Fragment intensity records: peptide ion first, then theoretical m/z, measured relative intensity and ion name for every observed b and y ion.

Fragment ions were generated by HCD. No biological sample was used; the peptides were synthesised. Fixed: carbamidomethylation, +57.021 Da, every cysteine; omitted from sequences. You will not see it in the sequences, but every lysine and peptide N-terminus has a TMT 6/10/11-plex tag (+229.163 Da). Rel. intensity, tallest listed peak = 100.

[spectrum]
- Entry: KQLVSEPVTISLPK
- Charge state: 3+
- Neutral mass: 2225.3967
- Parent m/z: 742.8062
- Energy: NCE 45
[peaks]
* 237.1679:3 (y2++)
* 294.2177:6 (b1++)
* 358.2470:30 (b2++)
* 376.2757:25 (y1)
* 414.7890:38 (b3++)
* 464.3232:27 (b4++)
* 473.3285:100 (y2)
* 507.8392:23 (b5++)
* 572.3605:26 (b6++)
* 586.4125:7 (y3)
* 587.4281:14 (b1)
* 620.8869:21 (b7++)
* 670.4211:6 (b8++)
* 673.4446:14 (y4)
* 715.4867:15 (b2)
* 720.9449:1 (b9++)
* 786.5287:3 (y5)
* 828.5707:13 (b3)
* 887.5764:3 (y6)
* 927.6392:9 (b4)
* 986.6448:3 (y7)
* 1014.6712:6 (b5)
* 1143.7137:7 (b6)

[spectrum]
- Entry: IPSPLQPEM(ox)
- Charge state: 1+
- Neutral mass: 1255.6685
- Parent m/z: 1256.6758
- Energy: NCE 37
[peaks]
* 166.0532:6 (y1)
* 295.0958:5 (y2)
* 343.2543:100 (b1)
* 392.1486:30 (y3)
* 440.3070:9 (b2)
* 520.2072:2 (y4)
* 527.3391:33 (b3)
* 624.3918:2 (b4)
* 730.3440:4 (y6)
* 737.4759:28 (b5)
* 865.5345:36 (b6)
* 914.4288:2 (y8)
* 962.5872:1 (b7)
* 1091.6299:2 (b8)

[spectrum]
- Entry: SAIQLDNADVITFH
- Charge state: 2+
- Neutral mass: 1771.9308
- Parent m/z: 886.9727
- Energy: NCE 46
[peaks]
* 156.0768:100 (y1)
* 303.1452:11 (y2)
* 317.2022:25 (b1)
* 388.2393:62 (b2)
* 404.1928:3 (y3)
* 501.3234:64 (b3)
* 629.3820:63 (b4)
* 742.4661:11 (b5)
* 857.4930:22 (b6)
* 971.5359:5 (b7)
* 1042.5730:2 (b8)
* 1157.6000:12 (b9)

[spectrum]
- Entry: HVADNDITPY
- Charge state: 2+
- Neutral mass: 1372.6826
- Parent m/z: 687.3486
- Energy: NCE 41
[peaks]
* 182.0812:7 (y1)
* 279.1339:100 (y2)
* 367.2291:83 (b1)
* 380.1816:5 (y3)
* 383.7059:8 (b5++)
* 441.2194:19 (b6++)
* 466.2975:51 (b2)
* 537.3347:19 (b3)
* 652.3616:35 (b4)
* 766.4045:14 (b5)
* 881.4315:91 (b6)
* 994.5155:6 (b7)
* 1095.5632:1 (b8)

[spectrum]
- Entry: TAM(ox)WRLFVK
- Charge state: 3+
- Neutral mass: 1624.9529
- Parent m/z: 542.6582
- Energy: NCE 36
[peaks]
* 311.7099:4 (y3++)
* 331.2179:17 (b1)
* 376.2757:100 (y1)
* 402.2550:30 (b2)
* 446.2390:17 (b5++)
* 446.3025:6 (y5++)
* 475.3441:81 (y2)
* 539.3422:23 (y6++)
* 549.2904:45 (b3)
* 576.3153:4 (b7++)
* 622.4125:81 (y3)
* 625.8495:4 (b8++)
* 648.3784:6 (y8++)

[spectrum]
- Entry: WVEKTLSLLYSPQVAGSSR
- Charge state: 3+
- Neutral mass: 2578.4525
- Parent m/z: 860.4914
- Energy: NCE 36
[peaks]
* 136.0730:14 (immonium Y)
* 175.1190:37 (y1)
* 262.1510:5 (y2)
* 349.1830:4 (y3)
* 401.2143:7 (y8++)
* 406.2045:11 (y4)
* 416.2495:35 (b1)
* 477.2416:20 (y5)
* 501.3128:18 (b4++)
* 515.3179:15 (b2)
* 551.8367:37 (b5++)
* 576.3100:13 (y6)
* 608.3787:54 (b6++)
* 644.3605:20 (b3)
* 651.8947:100 (b7++)
* 708.4368:83 (b8++)
* 764.9788:94 (b9++)
* 801.4213:77 (y8)
* 846.5104:43 (b10++)
* 888.4534:61 (y9)
* 890.0265:36 (b11++)
* 968.5569:12 (y16++)
* 1033.0781:12 (y17++)
* 1051.5167:85 (y10)
* 1082.6124:19 (y18++)
* 1164.6007:45 (y11)
* 1203.1776:12 (b18++)
* 1277.6848:17 (y12)
* 1364.7168:37 (y13)
* 1477.8009:11 (y14)
* 1578.8486:9 (y15)

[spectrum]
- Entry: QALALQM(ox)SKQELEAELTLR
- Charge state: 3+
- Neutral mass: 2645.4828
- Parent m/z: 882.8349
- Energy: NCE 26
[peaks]
* 175.1190:100 (y1)
* 358.2288:100 (b1)
* 429.2659:75 (b2)
* 502.3347:100 (y4)
* 542.3500:75 (b3)
* 613.3871:100 (b4)
* 702.4145:75 (y6)
* 726.4711:75 (b5)
* 779.9537:50 (y11++)
* 823.4697:50 (y12++)
* 831.4570:25 (y7)
* 851.9818:50 (b11++)
* 854.5297:50 (b6)
* 944.5411:75 (y8)
* 973.0450:25 (b13++)
* 1073.0850:50 (b15++)
* 1073.5837:75 (y9)
* 1145.1379:25 (y18++)
* 1201.6423:50 (y10)

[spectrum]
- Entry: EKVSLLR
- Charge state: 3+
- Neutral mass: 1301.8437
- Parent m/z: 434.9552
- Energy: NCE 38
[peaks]
* 175.1190:80 (y1)
* 288.2030:4 (y2)
* 358.7390:13 (b2++)
* 359.2128:8 (b1)
* 401.2871:4 (y3)
* 408.2732:18 (b3++)
* 451.7892:100 (b4++)
* 472.8264:16 (y6++)
* 488.3191:12 (y4)
* 508.3312:62 (b5++)
* 564.8733:25 (b6++)
* 587.3875:9 (y5)
* 902.5712:2 (b4)
* 1015.6552:1 (b5)

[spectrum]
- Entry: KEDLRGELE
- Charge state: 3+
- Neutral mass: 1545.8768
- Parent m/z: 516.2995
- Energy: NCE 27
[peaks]
* 148.0604:16 (y1)
* 261.1445:8 (y2)
* 294.2177:6 (b1++)
* 358.7390:10 (b2++)
* 416.2525:100 (b3++)
* 472.7945:4 (b4++)
* 550.8450:2 (b5++)
* 643.8771:4 (b7++)
* 700.4191:4 (b8++)
* 716.3937:34 (y6)
* 831.4207:3 (y7)
* 960.4633:2 (y8)